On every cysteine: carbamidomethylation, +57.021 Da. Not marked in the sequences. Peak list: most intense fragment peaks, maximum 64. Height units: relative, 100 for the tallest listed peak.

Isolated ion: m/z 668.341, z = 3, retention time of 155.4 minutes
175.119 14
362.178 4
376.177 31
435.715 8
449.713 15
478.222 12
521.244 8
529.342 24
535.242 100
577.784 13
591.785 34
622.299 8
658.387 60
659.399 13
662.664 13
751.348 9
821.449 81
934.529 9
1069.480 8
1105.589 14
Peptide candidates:
  AQERHEFGNLYEQLLR (0.99)
Modified residues: none | Elemental formula: C88H135N27O27 | Explained intensity: 90% | Bond coverage: 9 of 15 | Protein's organism: Pseudomonas putida | Precursor neutral mass: 2002.001 Da
Peaks accounted for: y_1 175.119, y_4 529.342, y_5 658.387, y_6 821.449, y_7 934.529, y_9 1105.589, b_5 622.299, b_6 751.348, b_6(2+) 376.177, b_7(2+) 449.713, b_8(2+) 478.222, b_9 1069.480, b_9(2+) 535.242, b_10(2+) 591.785, p-17(3+) 662.664

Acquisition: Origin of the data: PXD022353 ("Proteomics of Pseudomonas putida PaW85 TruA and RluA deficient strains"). Sample: Pseudomonas putida KT2440. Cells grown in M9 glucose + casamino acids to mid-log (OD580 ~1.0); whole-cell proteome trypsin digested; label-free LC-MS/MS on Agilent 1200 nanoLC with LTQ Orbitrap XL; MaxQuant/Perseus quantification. The sample: strain: PaW85 (KT2440 isogenic); material: whole cells; genotype: rluA deletion; medium: M9 glucose + casamino acids; time: mid-log phase. Digestion: trypsin. Instrument of acquisition: LTQ Orbitrap XL.